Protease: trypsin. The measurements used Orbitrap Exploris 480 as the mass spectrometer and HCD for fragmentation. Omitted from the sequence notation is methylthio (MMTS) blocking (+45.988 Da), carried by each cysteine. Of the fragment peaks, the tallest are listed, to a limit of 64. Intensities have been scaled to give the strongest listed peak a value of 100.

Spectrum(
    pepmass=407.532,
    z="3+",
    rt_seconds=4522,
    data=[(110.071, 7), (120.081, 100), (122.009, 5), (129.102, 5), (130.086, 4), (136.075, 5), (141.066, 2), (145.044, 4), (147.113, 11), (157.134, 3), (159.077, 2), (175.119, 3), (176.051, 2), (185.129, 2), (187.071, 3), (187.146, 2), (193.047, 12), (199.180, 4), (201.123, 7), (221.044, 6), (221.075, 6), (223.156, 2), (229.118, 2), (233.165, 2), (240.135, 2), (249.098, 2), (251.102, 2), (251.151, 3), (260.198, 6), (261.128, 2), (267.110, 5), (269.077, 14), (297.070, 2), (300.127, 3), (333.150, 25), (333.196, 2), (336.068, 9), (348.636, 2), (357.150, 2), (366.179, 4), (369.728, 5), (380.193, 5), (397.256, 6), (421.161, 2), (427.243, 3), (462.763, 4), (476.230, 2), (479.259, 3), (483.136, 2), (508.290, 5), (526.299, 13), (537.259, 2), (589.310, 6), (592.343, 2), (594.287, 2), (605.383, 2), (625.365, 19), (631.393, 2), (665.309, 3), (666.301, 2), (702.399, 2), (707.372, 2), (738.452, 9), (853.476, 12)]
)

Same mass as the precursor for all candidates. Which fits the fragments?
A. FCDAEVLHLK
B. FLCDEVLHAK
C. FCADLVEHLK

C, namely FCADLVEHLK. Count the b and y ions that match: 9 for A, 2 for B and 13 for C.

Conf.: 99%
Peak annotations: 147.11 y1 | 260.20 y2 | 397.26 y3 | 526.30 y4 | 625.37 y5 | 738.45 y6 | 369.73 y6++ | 853.48 y7 | 427.24 y7++ | 462.76 y8++ | 537.26 y9++ | 297.07 b2 | 483.14 b4 | 129.10 y1-H2O | 130.09 y1-NH3 | 508.29 y4-H2O | 269.08 a2 | 159.08 internal-AD-CO | 187.07 internal-AD | 201.12 internal-DL-CO | 223.16 internal-HL-CO | 229.12 internal-DL | 249.10 internal-EH-H2O | 251.15 internal-HL | 267.11 internal-EH | 336.07 internal-CAD | 366.18 internal-VEH | 380.19 internal-EHL | 479.26 internal-LVEH | 110.07 imm H | 120.08 imm F